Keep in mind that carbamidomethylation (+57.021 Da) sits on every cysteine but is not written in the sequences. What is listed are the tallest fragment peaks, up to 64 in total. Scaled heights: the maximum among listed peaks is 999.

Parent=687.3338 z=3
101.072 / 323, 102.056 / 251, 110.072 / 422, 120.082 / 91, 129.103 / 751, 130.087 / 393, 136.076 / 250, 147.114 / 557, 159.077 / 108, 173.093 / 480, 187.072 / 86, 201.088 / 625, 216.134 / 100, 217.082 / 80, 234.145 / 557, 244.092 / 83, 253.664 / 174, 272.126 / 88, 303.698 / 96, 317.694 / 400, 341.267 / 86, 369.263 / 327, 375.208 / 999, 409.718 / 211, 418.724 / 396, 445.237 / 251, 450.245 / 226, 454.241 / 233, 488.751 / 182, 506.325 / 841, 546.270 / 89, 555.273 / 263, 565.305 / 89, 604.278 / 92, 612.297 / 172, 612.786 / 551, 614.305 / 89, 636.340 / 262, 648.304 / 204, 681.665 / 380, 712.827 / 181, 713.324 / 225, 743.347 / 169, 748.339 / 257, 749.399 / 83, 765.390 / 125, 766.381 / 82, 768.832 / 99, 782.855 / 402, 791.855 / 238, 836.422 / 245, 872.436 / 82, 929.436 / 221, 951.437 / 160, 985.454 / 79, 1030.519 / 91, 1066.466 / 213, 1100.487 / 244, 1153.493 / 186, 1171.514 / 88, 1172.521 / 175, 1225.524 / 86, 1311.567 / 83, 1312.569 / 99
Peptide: RLVHQN[Deamidated]SASDDAEASMISK
Reliability: fairly high, 95%
Other possibilities: RLVHQ[Deamidated]NSASDDAEASMISK (very low, 5%)
Positional isomers that this scan does not fully resolve.
Formula: C83H138N26O33S
Monoisotopic mass: 2058.9640 Da
Precursor mass error: +7.5 ppm
Share of listed intensity explained: 84%
Organism: Homo sapiens
Observed mass: 2058.980 Da
Stretches of unproven order: R1-V3, M16-I17
Ion assignments for the first candidate:
mz,ion
101.07,imm(Q)
102.06,imm(E)
110.07,imm(H)
129.10,y1-H2O
130.09,y1-NH3
147.11,y1
159.08,SA internal
173.09,AE-CO internal
187.07,DA internal
201.09,AE internal
216.13,y2-H2O
234.15,y2
244.09,QN[Deamidated] internal
253.66,b4^2
272.13,AEA internal
317.69,b5^2
341.27,a3
369.26,b3
375.21,b6^2
409.72,b7-H2O^2
418.72,b7^2
445.24,b8-H2O^2
454.24,b8^2
488.75,b9-H2O^2
506.33,b4
546.27,b10-H2O^2
555.27,b10^2
565.31,y5
604.28,b11-NH3^2
612.79,b11^2
636.34,y6
648.30,b12^2
681.67,prec-NH3^3
712.83,b13^2
713.32,b13^2 13C
748.34,b14^2
749.40,b6
765.39,y7
768.83,y15-H2O^2
782.86,b15-H2O^2
791.86,b15^2
951.44,y9
1066.47,y10
1153.49,y11
1311.57,y13
1312.57,y13 13C

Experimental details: Biological source: Homo sapiens. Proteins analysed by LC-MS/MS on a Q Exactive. The sample: method: Q Exactive, LC-MS/MS. Protein cleavage by trypsin. The method of fragmentation was HCD.